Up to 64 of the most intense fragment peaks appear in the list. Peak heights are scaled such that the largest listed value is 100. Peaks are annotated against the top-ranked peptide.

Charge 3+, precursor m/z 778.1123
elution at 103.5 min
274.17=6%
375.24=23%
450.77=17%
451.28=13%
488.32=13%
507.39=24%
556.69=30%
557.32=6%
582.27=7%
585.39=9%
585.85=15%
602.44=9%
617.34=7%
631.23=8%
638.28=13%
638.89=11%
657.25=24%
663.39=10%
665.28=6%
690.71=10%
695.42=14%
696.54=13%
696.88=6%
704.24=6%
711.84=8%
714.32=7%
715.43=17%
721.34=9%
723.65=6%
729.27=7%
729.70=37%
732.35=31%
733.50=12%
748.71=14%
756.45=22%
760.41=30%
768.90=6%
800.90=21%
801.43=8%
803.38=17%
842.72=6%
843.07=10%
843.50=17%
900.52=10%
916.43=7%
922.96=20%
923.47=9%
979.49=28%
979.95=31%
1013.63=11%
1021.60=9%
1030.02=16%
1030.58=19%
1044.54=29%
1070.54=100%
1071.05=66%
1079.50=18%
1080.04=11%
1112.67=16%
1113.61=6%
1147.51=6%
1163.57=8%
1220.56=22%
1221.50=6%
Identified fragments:
m/z 274.17: y_2
m/z 375.24: y_3
m/z 488.32: y_4
m/z 582.27: y_10++
m/z 585.85: b_10++
m/z 602.44: b_3
m/z 617.34: y_5
m/z 665.28: b_11++
m/z 714.32: y_6-H2O
m/z 715.43: b_4
m/z 732.35: y_6
m/z 733.50: y_6 13C
m/z 756.45: b_13-H2O++
m/z 803.38: y_7
m/z 843.50: b_6
m/z 900.52: b_7
m/z 916.43: y_8
m/z 922.96: b_16++
m/z 979.95: b_17++
m/z 1013.63: b_8
m/z 1030.02: b_18++
m/z 1070.54: b_19-H2O++
m/z 1079.50: b_19++
m/z 1112.67: b_9
m/z 1113.61: b_9 13C
m/z 1163.57: y_10
m/z 1220.56: y_11
m/z 1221.50: y_11 13C
Match: (+304.21)-VVVIGAGIVGC(+57.02)SLADELTVR 0.99
Calculated mass: 2331.3157 Da
Matched intensity: 46%
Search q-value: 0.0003
From protein: Dimethylglycine oxidase (KY5_1140, A0A291Q3R3)
Position in protein: 10-29
Observed mass: 2331.315 Da

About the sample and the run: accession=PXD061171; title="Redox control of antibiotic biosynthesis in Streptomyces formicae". Organism: Streptomyces formicae. Peptides were generated by digestion with trypsin. How were the spectra acquired? On Orbitrap Eclipse, using CID. Low-resolution MS/MS; allow 0.5 m/z on fragment masses.